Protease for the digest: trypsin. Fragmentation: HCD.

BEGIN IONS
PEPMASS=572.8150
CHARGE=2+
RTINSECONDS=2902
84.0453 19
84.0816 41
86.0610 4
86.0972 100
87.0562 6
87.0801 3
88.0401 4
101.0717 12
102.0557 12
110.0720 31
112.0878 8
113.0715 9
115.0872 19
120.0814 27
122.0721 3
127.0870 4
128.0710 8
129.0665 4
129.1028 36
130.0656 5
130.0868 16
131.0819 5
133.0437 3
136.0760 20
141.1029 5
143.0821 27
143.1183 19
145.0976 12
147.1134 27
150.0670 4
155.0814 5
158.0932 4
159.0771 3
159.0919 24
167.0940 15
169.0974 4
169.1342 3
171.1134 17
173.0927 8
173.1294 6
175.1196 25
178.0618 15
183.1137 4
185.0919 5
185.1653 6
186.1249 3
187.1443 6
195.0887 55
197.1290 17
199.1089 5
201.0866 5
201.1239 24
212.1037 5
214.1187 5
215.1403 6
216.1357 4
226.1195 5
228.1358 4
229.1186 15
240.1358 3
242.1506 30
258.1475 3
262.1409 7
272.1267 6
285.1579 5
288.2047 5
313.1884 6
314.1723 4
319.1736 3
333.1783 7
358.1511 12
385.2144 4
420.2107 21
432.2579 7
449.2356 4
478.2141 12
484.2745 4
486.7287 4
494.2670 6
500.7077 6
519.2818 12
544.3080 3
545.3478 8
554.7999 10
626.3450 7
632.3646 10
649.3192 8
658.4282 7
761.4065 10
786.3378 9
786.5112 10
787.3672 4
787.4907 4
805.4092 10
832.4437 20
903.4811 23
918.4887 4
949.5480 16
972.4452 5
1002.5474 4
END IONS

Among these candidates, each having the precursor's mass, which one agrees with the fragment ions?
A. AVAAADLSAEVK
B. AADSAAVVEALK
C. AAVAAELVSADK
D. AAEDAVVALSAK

C fits best.

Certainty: very strong
Interpreted peaks: 84.05: immonium E-H2O | 84.08: immonium K-NH3 | 86.10: immonium L/I | 88.04: immonium D | 102.06: immonium E | 115.09: a(2) | 129.10: y(1)-H2O | 130.09: y(1)-NH3 | 143.08: b(2) | 147.11: y(1) | 240.14: int. VSA-H2O | 242.15: b(3) | 258.15: int. VSA | 262.14: y(2) | 272.13: int. AAE | 313.19: b(4) | 314.17: int. AEL | 333.18: y(3) | 420.21: y(4) | 519.28: y(5) | 632.36: y(6) | 761.41: y(7) | 832.44: y(8) | 903.48: y(9) | 1002.55: y(10)